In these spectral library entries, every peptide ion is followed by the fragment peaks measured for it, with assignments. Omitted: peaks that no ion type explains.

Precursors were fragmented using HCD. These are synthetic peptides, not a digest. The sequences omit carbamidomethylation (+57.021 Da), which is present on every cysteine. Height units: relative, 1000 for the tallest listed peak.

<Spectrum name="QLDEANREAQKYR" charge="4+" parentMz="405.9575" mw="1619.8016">
<Mz>217.082 225.123 245.077 333.191 338.182 340.149 355.525 373.942 374.192 379.204 401.455 401.705 422.218 460.560 466.281 467.249 469.723 498.255 532.783 568.301 633.321 690.333</Mz>
<rel>14 37 28 28 23 17 15 16 14 102 1000 746 89 430 22 51 18 53 22 48 17 19</rel>
<assignment>"DE-CO internal" "b_2-NH3+" "DE internal" "y_5++" "y_2+" "b_3-NH3+" "y_8+++" "y_12++++" "y_12++++ isotope" "y_9+++" "p-H2O++++" "p-NH3++++" "y_10+++" "y_11+++" "y_3+" "y_7-NH3++" "b_8-H2O++" "y_12+++" "y_8++" "y_9++" "b_11-H2O++" "y_11++"</assignment>
</Spectrum>
ID confidence: very strong

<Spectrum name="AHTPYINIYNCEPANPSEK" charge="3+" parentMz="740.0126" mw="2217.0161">
<Mz>129.102 133.043 136.076 147.113 200.139 209.104 228.134 261.124 262.086 275.081 276.156 278.113 283.140 290.080 310.151 363.185 371.690 391.197 399.201 404.122 442.229 455.743 460.240 488.251 552.253 557.259 570.268 574.284 596.266 601.335 645.319 665.342 683.352 724.362 725.353 742.373 779.383 797.394 853.401 871.416 882.484 892.469 893.454 910.478 1031.448 1073.543 1128.459 1145.491 1187.589 1308.551</Mz>
<rel>35 55 479 46 54 149 75 40 32 68 35 98 111 65 213 59 137 42 77 62 67 51 579 83 39 32 137 136 39 79 73 101 105 36 45 1000 148 447 73 139 44 103 100 292 149 65 55 188 38 64</rel>
<assignment>"y_1-H2O+" "immonium C(cam)" "immonium Y" "y_1+" "IN-CO internal" "b_2+" "IN internal" "PY internal" "CE-CO internal" "NC internal" "y_2+" "YN internal" "PAN internal" "CE internal" "b_3+" "y_3+" "y_7++" "YIN internal" "b_7++" "NCE internal" "y_4-H2O+" "b_8++" "y_4+" "PYIN internal" "b_5-H2O+" "y_5-NH3+" "b_5+" "y_5+" "PANPSE internal" "PYINI internal" "y_6+" "b_6-H2O+" "b_6+" "y_7-H2O+" "y_7-NH3+" "y_7+" "b_7-H2O+" "b_7+" "y_8-H2O+" "y_8+" "a_8+" "b_8-H2O+" "b_8-NH3+" "b_8+" "y_9+" "b_9+" "y_10-NH3+" "y_10+" "b_10+" "y_11+"</assignment>
</Spectrum>
ID confidence: very strong